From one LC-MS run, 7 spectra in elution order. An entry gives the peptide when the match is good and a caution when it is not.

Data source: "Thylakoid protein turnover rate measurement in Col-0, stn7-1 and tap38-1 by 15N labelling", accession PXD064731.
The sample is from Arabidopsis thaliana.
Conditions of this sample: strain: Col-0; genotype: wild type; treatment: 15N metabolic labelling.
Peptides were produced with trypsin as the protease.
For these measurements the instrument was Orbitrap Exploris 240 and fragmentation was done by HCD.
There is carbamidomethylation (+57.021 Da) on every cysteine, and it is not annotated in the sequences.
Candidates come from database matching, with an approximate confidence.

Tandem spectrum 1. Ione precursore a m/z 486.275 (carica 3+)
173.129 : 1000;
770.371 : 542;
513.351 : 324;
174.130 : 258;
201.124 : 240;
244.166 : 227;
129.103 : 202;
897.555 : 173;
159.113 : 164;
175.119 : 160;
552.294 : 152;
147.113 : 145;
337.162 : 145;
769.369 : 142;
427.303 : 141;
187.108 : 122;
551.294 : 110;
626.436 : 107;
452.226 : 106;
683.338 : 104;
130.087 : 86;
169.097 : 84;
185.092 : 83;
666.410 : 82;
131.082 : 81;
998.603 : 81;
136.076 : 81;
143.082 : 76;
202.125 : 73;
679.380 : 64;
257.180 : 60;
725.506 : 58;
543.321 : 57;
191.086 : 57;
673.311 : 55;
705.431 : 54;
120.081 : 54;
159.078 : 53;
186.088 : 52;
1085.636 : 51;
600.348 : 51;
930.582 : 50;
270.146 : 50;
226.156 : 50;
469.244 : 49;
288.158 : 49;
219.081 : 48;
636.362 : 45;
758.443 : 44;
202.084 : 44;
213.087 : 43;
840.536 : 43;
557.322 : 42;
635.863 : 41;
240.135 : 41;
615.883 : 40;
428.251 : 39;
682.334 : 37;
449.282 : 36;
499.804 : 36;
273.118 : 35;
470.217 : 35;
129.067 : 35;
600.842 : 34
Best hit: VSANSTGDVLPIKR (very high)
PTMs: none | Elemental formula: C62H109N19O21 | Backbone bonds with an ion: 11 of 13 | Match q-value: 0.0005 | Cleavage: one end was not made by the enzyme
Explained peaks:
173.129 : 1000 = ?;
770.371 : 542 = ?;
513.351 : 324 = y4;
174.130 : 258 = ?;
201.124 : 240 = ?;
244.166 : 227 = ?;
129.103 : 202 = ?;
897.555 : 173 = y8;
159.113 : 164 = a2;
175.119 : 160 = y1;
552.294 : 152 = ?;
147.113 : 145 = ?;
337.162 : 145 = ?;
769.369 : 142 = ?;
427.303 : 141 = ?;
187.108 : 122 = b2;
551.294 : 110 = ?;
626.436 : 107 = y5;
452.226 : 106 = ?;
683.338 : 104 = ?;
130.087 : 86 = ?;
169.097 : 84 = b2-H2O;
185.092 : 83 = ?;
666.410 : 82 = ?;
131.082 : 81 = ?;
998.603 : 81 = y9;
136.076 : 81 = ?;
143.082 : 76 = ?;
202.125 : 73 = ?;
679.380 : 64 = y13++;
257.180 : 60 = y4++;
725.506 : 58 = y6;
543.321 : 57 = y10++;
191.086 : 57 = ?;
673.311 : 55 = ?;
705.431 : 54 = ?;
120.081 : 54 = ?;
159.078 : 53 = ?;
186.088 : 52 = ?;
1085.636 : 51 = y10;
600.348 : 51 = y11++;
930.582 : 50 = ?;
270.146 : 50 = ?;
226.156 : 50 = ?;
469.244 : 49 = ?;
288.158 : 49 = ?;
219.081 : 48 = ?;
636.362 : 45 = y12++ M+1;
758.443 : 44 = ?;
202.084 : 44 = ?;
213.087 : 43 = ?;
840.536 : 43 = y7;
557.322 : 42 = ?;
635.863 : 41 = y12++;
240.135 : 41 = b3-H2O;
615.883 : 40 = ?;
428.251 : 39 = ?;
682.334 : 37 = ?;
449.282 : 36 = y8++;
499.804 : 36 = y9++;
273.118 : 35 = internal-SAN;
470.217 : 35 = ?;
129.067 : 35 = ?;
600.842 : 34 = ?

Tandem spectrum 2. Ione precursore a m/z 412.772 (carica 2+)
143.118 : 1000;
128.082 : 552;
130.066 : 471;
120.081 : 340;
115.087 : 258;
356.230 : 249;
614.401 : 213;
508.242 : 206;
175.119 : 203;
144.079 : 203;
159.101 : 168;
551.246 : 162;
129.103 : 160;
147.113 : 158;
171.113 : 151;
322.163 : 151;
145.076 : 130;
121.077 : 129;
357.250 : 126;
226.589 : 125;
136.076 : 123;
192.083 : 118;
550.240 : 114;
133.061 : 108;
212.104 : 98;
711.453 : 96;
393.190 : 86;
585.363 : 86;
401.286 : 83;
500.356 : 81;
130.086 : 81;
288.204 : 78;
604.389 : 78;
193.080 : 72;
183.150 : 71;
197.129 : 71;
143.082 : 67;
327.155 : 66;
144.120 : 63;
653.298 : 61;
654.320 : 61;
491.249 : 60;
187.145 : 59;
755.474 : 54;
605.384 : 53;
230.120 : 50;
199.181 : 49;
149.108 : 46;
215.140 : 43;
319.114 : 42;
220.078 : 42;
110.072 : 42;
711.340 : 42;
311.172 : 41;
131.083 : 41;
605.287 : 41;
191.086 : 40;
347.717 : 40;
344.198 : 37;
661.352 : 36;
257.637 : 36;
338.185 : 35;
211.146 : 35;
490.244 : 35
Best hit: LPNVILR (high)
PTMs: none | Elemental formula: C38H69N11O9 | Backbone bonds with an ion: 6 of 6 | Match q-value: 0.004
Explained peaks:
143.118 : 1000 = ?;
128.082 : 552 = ?;
130.066 : 471 = ?;
120.081 : 340 = ?;
115.087 : 258 = ?;
356.230 : 249 = y6++;
614.401 : 213 = y5;
508.242 : 206 = ?;
175.119 : 203 = y1;
144.079 : 203 = ?;
159.101 : 168 = ?;
551.246 : 162 = ?;
129.103 : 160 = ?;
147.113 : 158 = ?;
171.113 : 151 = ?;
322.163 : 151 = ?;
145.076 : 130 = ?;
121.077 : 129 = ?;
357.250 : 126 = ?;
226.589 : 125 = ?;
136.076 : 123 = ?;
192.083 : 118 = ?;
550.240 : 114 = ?;
133.061 : 108 = ?;
212.104 : 98 = ?;
711.453 : 96 = y6;
393.190 : 86 = ?;
585.363 : 86 = ?;
401.286 : 83 = y3;
500.356 : 81 = y4;
130.086 : 81 = ?;
288.204 : 78 = y2;
604.389 : 78 = ?;
193.080 : 72 = ?;
183.150 : 71 = a2;
197.129 : 71 = ?;
143.082 : 67 = ?;
327.155 : 66 = ?;
144.120 : 63 = ?;
653.298 : 61 = ?;
654.320 : 61 = ?;
491.249 : 60 = ?;
187.145 : 59 = ?;
755.474 : 54 = ?;
605.384 : 53 = ?;
230.120 : 50 = ?;
199.181 : 49 = ?;
149.108 : 46 = ?;
215.140 : 43 = ?;
319.114 : 42 = ?;
220.078 : 42 = ?;
110.072 : 42 = ?;
711.340 : 42 = ?;
311.172 : 41 = ?;
131.083 : 41 = ?;
605.287 : 41 = ?;
191.086 : 40 = ?;
347.717 : 40 = y6-NH3++;
344.198 : 37 = ?;
661.352 : 36 = ?;
257.637 : 36 = ?;
338.185 : 35 = ?;
211.146 : 35 = b2;
490.244 : 35 = ?

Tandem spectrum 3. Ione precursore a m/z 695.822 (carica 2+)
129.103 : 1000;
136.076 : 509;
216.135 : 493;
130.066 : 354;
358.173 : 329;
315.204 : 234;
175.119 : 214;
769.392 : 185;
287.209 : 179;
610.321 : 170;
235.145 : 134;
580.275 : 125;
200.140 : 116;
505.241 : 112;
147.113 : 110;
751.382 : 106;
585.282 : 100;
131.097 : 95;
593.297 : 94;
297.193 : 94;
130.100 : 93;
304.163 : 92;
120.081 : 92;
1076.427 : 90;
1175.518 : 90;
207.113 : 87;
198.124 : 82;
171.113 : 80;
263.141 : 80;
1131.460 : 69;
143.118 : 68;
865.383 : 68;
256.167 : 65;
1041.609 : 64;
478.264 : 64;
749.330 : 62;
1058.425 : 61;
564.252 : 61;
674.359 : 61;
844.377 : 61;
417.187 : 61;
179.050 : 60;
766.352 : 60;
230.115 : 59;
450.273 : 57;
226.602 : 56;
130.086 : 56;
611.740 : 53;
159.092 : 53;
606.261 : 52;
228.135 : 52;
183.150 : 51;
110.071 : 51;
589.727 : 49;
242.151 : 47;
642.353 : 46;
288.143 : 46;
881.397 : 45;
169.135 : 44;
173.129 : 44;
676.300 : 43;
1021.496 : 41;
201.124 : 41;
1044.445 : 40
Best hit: SKVYDW(diox)FEER (moderate)
Explained peaks:
129.103 : 1000 = ?;
136.076 : 509 = imm Y;
216.135 : 493 = b2;
130.066 : 354 = ?;
358.173 : 329 = ?;
315.204 : 234 = b3;
175.119 : 214 = y1;
769.392 : 185 = ?;
287.209 : 179 = a3;
610.321 : 170 = ?;
235.145 : 134 = ?;
580.275 : 125 = y4;
200.140 : 116 = ?;
505.241 : 112 = ?;
147.113 : 110 = ?;
751.382 : 106 = ?;
585.282 : 100 = ?;
131.097 : 95 = ?;
593.297 : 94 = b5;
297.193 : 94 = b3-H2O;
130.100 : 93 = ?;
304.163 : 92 = y2;
120.081 : 92 = imm F;
1076.427 : 90 = y7;
1175.518 : 90 = y8;
207.113 : 87 = ?;
198.124 : 82 = b2-H2O;
171.113 : 80 = ?;
263.141 : 80 = ?;
1131.460 : 69 = ?;
143.118 : 68 = ?;
865.383 : 68 = ?;
256.167 : 65 = ?;
1041.609 : 64 = ?;
478.264 : 64 = b4;
749.330 : 62 = ?;
1058.425 : 61 = y7-H2O;
564.252 : 61 = ?;
674.359 : 61 = ?;
844.377 : 61 = ?;
417.187 : 61 = ?;
179.050 : 60 = ?;
766.352 : 60 = ?;
230.115 : 59 = ?;
450.273 : 57 = a4;
226.602 : 56 = ?;
130.086 : 56 = ?;
611.740 : 53 = ?;
159.092 : 53 = imm W;
606.261 : 52 = ?;
228.135 : 52 = ?;
183.150 : 51 = ?;
110.071 : 51 = ?;
589.727 : 49 = ?;
242.151 : 47 = ?;
642.353 : 46 = ?;
288.143 : 46 = b5-H2O++;
881.397 : 45 = ?;
169.135 : 44 = ?;
173.129 : 44 = ?;
676.300 : 43 = ?;
1021.496 : 41 = ?;
201.124 : 41 = ?;
1044.445 : 40 = ?

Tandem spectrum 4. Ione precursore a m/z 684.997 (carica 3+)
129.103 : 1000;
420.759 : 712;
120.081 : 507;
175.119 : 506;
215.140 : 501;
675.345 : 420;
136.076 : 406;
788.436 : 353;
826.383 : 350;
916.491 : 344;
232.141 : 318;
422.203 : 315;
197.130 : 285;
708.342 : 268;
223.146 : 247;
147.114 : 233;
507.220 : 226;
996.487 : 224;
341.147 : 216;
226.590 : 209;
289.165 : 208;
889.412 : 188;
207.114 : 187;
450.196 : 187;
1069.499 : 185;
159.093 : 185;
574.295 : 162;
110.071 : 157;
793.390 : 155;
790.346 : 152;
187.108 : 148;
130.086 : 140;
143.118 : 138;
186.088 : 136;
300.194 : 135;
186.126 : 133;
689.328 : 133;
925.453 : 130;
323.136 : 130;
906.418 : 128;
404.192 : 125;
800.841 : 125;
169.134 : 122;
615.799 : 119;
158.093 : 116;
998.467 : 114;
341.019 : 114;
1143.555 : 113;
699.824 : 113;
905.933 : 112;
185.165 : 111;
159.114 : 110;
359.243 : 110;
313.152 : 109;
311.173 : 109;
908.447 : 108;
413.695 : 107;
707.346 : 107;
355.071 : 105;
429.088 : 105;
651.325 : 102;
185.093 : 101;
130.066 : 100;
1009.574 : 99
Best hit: EIN(-nh3)GAGINASFAVHQDVDGR (moderate)
Explained peaks:
129.103 : 1000 = ?;
420.759 : 712 = ?;
120.081 : 507 = imm F;
175.119 : 506 = y1;
215.140 : 501 = a2;
675.345 : 420 = ?;
136.076 : 406 = ?;
788.436 : 353 = ?;
826.383 : 350 = y7;
916.491 : 344 = ?;
232.141 : 318 = y2;
422.203 : 315 = ?;
197.130 : 285 = ?;
708.342 : 268 = y13++;
223.146 : 247 = ?;
147.114 : 233 = ?;
507.220 : 226 = b6-H2O;
996.487 : 224 = y9;
341.147 : 216 = ?;
226.590 : 209 = ?;
289.165 : 208 = ?;
889.412 : 188 = ?;
207.114 : 187 = ?;
450.196 : 187 = b5-H2O;
1069.499 : 185 = ?;
159.093 : 185 = ?;
574.295 : 162 = ?;
110.071 : 157 = imm H;
793.390 : 155 = y15++;
790.346 : 152 = ?;
187.108 : 148 = ?;
130.086 : 140 = ?;
143.118 : 138 = ?;
186.088 : 136 = internal-GAG;
300.194 : 135 = ?;
186.126 : 133 = ?;
689.328 : 133 = y6;
925.453 : 130 = y8;
323.136 : 130 = ?;
906.418 : 128 = ?;
404.192 : 125 = ?;
800.841 : 125 = ?;
169.134 : 122 = ?;
615.799 : 119 = y11++;
158.093 : 116 = y1-NH3;
998.467 : 114 = ?;
341.019 : 114 = ?;
1143.555 : 113 = y10;
699.824 : 113 = y13-NH3++;
905.933 : 112 = y18++;
185.165 : 111 = ?;
159.114 : 110 = ?;
359.243 : 110 = ?;
313.152 : 109 = ?;
311.173 : 109 = ?;
908.447 : 108 = ?;
413.695 : 107 = y7++;
707.346 : 107 = ?;
355.071 : 105 = ?;
429.088 : 105 = ?;
651.325 : 102 = y12++;
185.093 : 101 = ?;
130.066 : 100 = ?;
1009.574 : 99 = ?

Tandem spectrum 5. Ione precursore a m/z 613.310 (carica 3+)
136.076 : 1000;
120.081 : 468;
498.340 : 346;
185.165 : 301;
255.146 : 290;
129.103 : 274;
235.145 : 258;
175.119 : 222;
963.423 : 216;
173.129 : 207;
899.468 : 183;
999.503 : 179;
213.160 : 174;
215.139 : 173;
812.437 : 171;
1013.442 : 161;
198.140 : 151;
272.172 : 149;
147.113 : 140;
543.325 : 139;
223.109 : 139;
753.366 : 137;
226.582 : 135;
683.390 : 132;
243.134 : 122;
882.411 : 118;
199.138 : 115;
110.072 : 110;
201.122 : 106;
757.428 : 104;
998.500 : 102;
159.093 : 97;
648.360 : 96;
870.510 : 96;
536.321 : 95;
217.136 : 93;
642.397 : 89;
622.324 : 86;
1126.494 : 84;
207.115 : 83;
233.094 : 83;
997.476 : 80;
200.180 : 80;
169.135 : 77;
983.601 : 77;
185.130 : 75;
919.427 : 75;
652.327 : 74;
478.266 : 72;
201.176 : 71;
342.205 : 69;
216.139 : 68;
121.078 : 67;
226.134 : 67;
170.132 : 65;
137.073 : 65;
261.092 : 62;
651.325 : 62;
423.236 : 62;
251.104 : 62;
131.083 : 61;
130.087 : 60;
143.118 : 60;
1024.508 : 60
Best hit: IHREYDDFIAELTSK at M+1 (low) / LVSRSDDENERFELK at M+1 (very low)
More than one sequence is compatible with the scan.
Explained peaks for the first candidate:
136.076 : 1000 = imm Y;
120.081 : 468 = imm F;
498.340 : 346 = ?;
185.165 : 301 = ?;
255.146 : 290 = ?;
129.103 : 274 = y1-H2O;
235.145 : 258 = ?;
175.119 : 222 = ?;
963.423 : 216 = ?;
173.129 : 207 = ?;
899.468 : 183 = ?;
999.503 : 179 = ?;
213.160 : 174 = ?;
215.139 : 173 = ?;
812.437 : 171 = ?;
1013.442 : 161 = ?;
198.140 : 151 = ?;
272.172 : 149 = ?;
147.113 : 140 = y1;
543.325 : 139 = ?;
223.109 : 139 = ?;
753.366 : 137 = ?;
226.582 : 135 = ?;
683.390 : 132 = ?;
243.134 : 122 = ?;
882.411 : 118 = ?;
199.138 : 115 = ?;
110.072 : 110 = imm H;
201.122 : 106 = ?;
757.428 : 104 = ?;
998.500 : 102 = ?;
159.093 : 97 = y3-H2O++;
648.360 : 96 = y6;
870.510 : 96 = ?;
536.321 : 95 = ?;
217.136 : 93 = ?;
642.397 : 89 = ?;
622.324 : 86 = ?;
1126.494 : 84 = ?;
207.115 : 83 = ?;
233.094 : 83 = ?;
997.476 : 80 = ?;
200.180 : 80 = ?;
169.135 : 77 = ?;
983.601 : 77 = ?;
185.130 : 75 = ?;
919.427 : 75 = ?;
652.327 : 74 = ?;
478.266 : 72 = ?;
201.176 : 71 = ?;
342.205 : 69 = ?;
216.139 : 68 = ?;
121.078 : 67 = ?;
226.134 : 67 = ?;
170.132 : 65 = ?;
137.073 : 65 = ?;
261.092 : 62 = ?;
651.325 : 62 = y11++;
423.236 : 62 = ?;
251.104 : 62 = ?;
131.083 : 61 = ?;
130.087 : 60 = y1-NH3;
143.118 : 60 = ?;
1024.508 : 60 = ?

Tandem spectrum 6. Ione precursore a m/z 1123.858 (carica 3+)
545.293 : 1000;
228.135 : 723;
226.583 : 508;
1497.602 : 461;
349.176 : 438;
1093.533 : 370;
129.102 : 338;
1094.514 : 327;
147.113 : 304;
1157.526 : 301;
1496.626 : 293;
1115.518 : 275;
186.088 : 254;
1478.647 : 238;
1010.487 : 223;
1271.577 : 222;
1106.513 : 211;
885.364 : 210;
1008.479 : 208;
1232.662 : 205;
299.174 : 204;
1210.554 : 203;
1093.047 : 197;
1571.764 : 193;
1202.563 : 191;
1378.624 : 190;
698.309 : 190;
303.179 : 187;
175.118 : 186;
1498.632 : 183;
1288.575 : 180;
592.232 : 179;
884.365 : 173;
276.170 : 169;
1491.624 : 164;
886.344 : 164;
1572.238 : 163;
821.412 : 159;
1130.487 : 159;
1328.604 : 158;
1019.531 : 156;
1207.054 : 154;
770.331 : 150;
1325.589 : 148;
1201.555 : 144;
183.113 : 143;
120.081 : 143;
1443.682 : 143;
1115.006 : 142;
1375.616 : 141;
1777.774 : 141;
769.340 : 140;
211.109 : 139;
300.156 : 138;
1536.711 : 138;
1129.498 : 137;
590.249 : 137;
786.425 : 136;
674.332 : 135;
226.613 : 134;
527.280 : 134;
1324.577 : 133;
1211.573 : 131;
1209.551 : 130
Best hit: INADAETLEVAN(deam)KFDQIGDDDSGEFEPVSDK (low) / INADAETLEVANKFDQ(deam)IGDDDSGEFEPVSDK (very low)
The fragments leave the site open.
Explained peaks for the first candidate:
545.293 : 1000 = y5;
228.135 : 723 = b2;
226.583 : 508 = ?;
1497.602 : 461 = ?;
349.176 : 438 = y3;
1093.533 : 370 = ?;
129.102 : 338 = y1-H2O;
1094.514 : 327 = y10;
147.113 : 304 = y1;
1157.526 : 301 = y21++;
1496.626 : 293 = y14;
1115.518 : 275 = ?;
186.088 : 254 = internal-NA;
1478.647 : 238 = y27++;
1010.487 : 223 = ?;
1271.577 : 222 = y23++;
1106.513 : 211 = ?;
885.364 : 210 = ?;
1008.479 : 208 = ?;
1232.662 : 205 = ?;
299.174 : 204 = b3;
1210.554 : 203 = b23++;
1093.047 : 197 = ?;
1571.764 : 193 = ?;
1202.563 : 191 = ?;
1378.624 : 190 = y25++;
698.309 : 190 = b7-NH3;
303.179 : 187 = ?;
175.118 : 186 = ?;
1498.632 : 183 = ?;
1288.575 : 180 = ?;
592.232 : 179 = ?;
884.365 : 173 = ?;
276.170 : 169 = ?;
1491.624 : 164 = ?;
886.344 : 164 = ?;
1572.238 : 163 = ?;
821.412 : 159 = y7;
1130.487 : 159 = ?;
1328.604 : 158 = ?;
1019.531 : 156 = ?;
1207.054 : 154 = y22++;
770.331 : 150 = ?;
1325.589 : 148 = y12 M+1;
1201.555 : 144 = b23-H2O++;
183.113 : 143 = ?;
120.081 : 143 = imm F;
1443.682 : 143 = ?;
1115.006 : 142 = ?;
1375.616 : 141 = ?;
1777.774 : 141 = ?;
769.340 : 140 = ?;
211.109 : 139 = b2-NH3;
300.156 : 138 = ?;
1536.711 : 138 = ?;
1129.498 : 137 = b21-H2O++;
590.249 : 137 = ?;
786.425 : 136 = ?;
674.332 : 135 = y6;
226.613 : 134 = ?;
527.280 : 134 = y5-H2O;
1324.577 : 133 = y12;
1211.573 : 131 = ?;
1209.551 : 130 = y11

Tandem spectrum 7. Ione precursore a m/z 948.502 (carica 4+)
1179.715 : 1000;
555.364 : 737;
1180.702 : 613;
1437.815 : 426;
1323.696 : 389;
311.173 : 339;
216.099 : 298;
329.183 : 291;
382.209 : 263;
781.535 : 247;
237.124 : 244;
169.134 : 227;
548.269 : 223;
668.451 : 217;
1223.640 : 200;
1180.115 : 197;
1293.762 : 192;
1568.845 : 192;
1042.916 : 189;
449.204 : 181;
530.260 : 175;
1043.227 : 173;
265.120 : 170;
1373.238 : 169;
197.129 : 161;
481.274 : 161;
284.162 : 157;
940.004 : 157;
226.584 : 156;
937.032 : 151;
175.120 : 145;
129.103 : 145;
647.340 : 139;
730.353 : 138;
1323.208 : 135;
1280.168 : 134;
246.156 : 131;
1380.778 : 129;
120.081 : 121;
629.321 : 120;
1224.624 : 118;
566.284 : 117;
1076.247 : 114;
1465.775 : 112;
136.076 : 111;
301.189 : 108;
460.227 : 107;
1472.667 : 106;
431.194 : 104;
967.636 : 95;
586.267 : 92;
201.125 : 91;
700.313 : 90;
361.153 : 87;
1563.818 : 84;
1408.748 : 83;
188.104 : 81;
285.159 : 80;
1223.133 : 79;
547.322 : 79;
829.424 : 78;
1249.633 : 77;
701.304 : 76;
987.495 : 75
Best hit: TYTTVVPVNAVSLSPLLN(deam)HVVLGGGQDASAVTTTDHR (moderate) / TYTTVVPVNAVSLSPLLNHVVLGGGQ(deam)DASAVTTTDHR (very low)
The fragments leave the site open.
Explained peaks for the first candidate:
1179.715 : 1000 = ?;
555.364 : 737 = ?;
1180.702 : 613 = ?;
1437.815 : 426 = ?;
1323.696 : 389 = y26++;
311.173 : 339 = internal-PVN;
216.099 : 298 = ?;
329.183 : 291 = internal-ASAV;
382.209 : 263 = ?;
781.535 : 247 = ?;
237.124 : 244 = a2;
169.134 : 227 = ?;
548.269 : 223 = b5-H2O;
668.451 : 217 = ?;
1223.640 : 200 = y24++;
1180.115 : 197 = y23++;
1293.762 : 192 = ?;
1568.845 : 192 = ?;
1042.916 : 189 = ?;
449.204 : 181 = b4-H2O;
530.260 : 175 = ?;
1043.227 : 173 = ?;
265.120 : 170 = b2;
1373.238 : 169 = y27++;
197.129 : 161 = ?;
481.274 : 161 = ?;
284.162 : 157 = ?;
940.004 : 157 = ?;
226.584 : 156 = ?;
937.032 : 151 = ?;
175.120 : 145 = y1;
129.103 : 145 = ?;
647.340 : 139 = b6-H2O;
730.353 : 138 = y6;
1323.208 : 135 = ?;
1280.168 : 134 = y25++;
246.156 : 131 = ?;
1380.778 : 129 = ?;
120.081 : 121 = ?;
629.321 : 120 = ?;
1224.624 : 118 = ?;
566.284 : 117 = b5;
1076.247 : 114 = ?;
1465.775 : 112 = y29++;
136.076 : 111 = imm Y;
301.189 : 108 = ?;
460.227 : 107 = ?;
1472.667 : 106 = y15;
431.194 : 104 = ?;
967.636 : 95 = ?;
586.267 : 92 = ?;
201.125 : 91 = ?;
700.313 : 90 = ?;
361.153 : 87 = ?;
1563.818 : 84 = y31++;
1408.748 : 83 = y28++;
188.104 : 81 = ?;
285.159 : 80 = internal-VNA;
1223.133 : 79 = ?;
547.322 : 79 = ?;
829.424 : 78 = y7;
1249.633 : 77 = ?;
701.304 : 76 = ?;
987.495 : 75 = y9